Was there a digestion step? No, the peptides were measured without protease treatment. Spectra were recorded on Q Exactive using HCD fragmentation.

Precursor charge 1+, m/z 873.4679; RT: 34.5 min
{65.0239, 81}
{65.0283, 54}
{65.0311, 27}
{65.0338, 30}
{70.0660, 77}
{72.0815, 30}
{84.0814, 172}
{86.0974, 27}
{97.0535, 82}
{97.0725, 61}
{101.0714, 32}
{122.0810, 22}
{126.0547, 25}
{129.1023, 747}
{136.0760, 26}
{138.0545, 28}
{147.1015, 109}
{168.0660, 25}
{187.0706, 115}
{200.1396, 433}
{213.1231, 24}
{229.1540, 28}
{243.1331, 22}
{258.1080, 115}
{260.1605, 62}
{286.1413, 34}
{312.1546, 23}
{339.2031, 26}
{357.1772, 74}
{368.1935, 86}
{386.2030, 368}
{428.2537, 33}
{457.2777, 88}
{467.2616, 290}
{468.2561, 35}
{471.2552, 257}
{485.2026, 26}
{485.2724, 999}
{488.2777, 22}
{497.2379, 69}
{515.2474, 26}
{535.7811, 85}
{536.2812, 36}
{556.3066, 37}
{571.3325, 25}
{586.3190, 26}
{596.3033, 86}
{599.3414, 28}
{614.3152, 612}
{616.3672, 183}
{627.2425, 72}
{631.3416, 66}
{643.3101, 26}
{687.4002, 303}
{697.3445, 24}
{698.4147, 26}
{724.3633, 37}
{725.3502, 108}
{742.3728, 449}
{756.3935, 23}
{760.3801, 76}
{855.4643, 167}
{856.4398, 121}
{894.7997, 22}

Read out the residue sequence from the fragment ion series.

The precursor sits at m/z 873.4679 with charge 1+, so the neutral mass is 872.461 Da.

y series read C-terminus first; origin at water plus a proton (19.018):
y2 260.1605: +241.1427 = a gap that fits L/I + Q (order open)
y ion 616.3672: +356.2067 = residues left unassigned
y ion 687.4002: +71.0330 = A
From the end of the y ladder to the whole peptide (MH+): 186.07 = a gap that fits W, or A + D, or E + G (order open)

The b series goes from the N-terminus, and its starting value is a proton (1.007):
b ion 187.0706: +186.0633 = a gap that fits W, or A + D, or E + G (order open)
b ion 258.1080: +71.0374 = A
b ion 386.2030: +128.0950 = K
b ion 485.2724: +99.0694 = V
b ion 614.3152: +129.0428 = E
b ion 742.3728: +128.0576 = Q
Delta mass, final b ion to full peptide (MH+ minus water): 113.08 = L/I

These singly charged ions give only part of the sequence: [186.0633 Da]AKVEQL. L stands for leucine or isoleucine, which have the same mass.

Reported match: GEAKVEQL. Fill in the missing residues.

GE accounts for the 186.0633 gap (calc. 186.064).
Its calculated mass is 872.460 Da, and the precursor gives 872.461.

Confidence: 99%
Matched peaks: immonium V at 72.0815 | immonium K-NH3 at 84.0814 | immonium L/I at 86.0974 | immonium Q at 101.0714 | b2 at 187.0706 | internal AK at 200.1396 | b3 at 258.1080 | y2 at 260.1605 | internal VEQ at 357.1772 | b4-H2O at 368.1935 | b4 at 386.2030 | internal EAKV at 428.2537 | a5 at 457.2777 | b5-H2O at 467.2616 | b5 at 485.2724 | a6 at 586.3190 | b6-H2O at 596.3033 | y5-NH3 at 599.3414 | b6 at 614.3152 | y5 at 616.3672 | y6 at 687.4002 | b7-H2O at 724.3633 | b7-NH3 at 725.3502 | b7 at 742.3728 | p-H2O at 855.4643 | p-NH3 at 856.4398